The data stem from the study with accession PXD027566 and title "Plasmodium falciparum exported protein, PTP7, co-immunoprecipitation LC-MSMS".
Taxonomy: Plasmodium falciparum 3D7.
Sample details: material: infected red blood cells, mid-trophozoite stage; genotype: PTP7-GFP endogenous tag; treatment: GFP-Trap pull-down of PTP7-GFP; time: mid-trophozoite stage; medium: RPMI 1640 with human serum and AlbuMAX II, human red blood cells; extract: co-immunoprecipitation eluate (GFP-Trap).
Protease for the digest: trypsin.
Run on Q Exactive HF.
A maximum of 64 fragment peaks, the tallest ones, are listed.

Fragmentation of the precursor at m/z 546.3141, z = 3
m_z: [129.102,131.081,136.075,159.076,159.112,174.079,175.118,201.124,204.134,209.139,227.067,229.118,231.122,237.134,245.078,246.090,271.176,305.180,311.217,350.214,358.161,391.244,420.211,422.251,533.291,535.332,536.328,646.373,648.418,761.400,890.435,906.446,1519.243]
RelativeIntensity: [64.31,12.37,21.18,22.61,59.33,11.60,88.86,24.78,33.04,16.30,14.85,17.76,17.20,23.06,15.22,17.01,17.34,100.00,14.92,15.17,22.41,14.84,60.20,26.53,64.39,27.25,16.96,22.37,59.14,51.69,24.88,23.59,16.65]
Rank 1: GKHVLIVEDIIDTGK, 0.99
Elemental formula: C73H125N19O23
Theoretical neutral mass: 1635.9196 Da
Precursor error: +0.5 ppm
Cleavages seen: 10 of 14
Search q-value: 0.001
From protein: Hypoxanthine phosphoribosyltransferase (PF3D7_1012400, Q8IJS1)
Taxon: Plasmodium falciparum
Observed mass: 1635.920 Da
Peak identities:
y1-H2O: 129.102
internal TG-CO: 131.081
internal TG: 159.076
internal VE-CO: 201.124
y2: 204.134
internal HV-CO: 209.139
internal ED-H2O: 227.067
internal VE: 229.118
internal HV: 237.134
internal ED: 245.078
y3: 305.180
internal HVL: 350.214
internal EDI: 358.161
y4: 420.211
b4: 422.251
y5: 533.291
b5: 535.332
y6: 646.373
b6: 648.418
y7: 761.400
y8: 890.435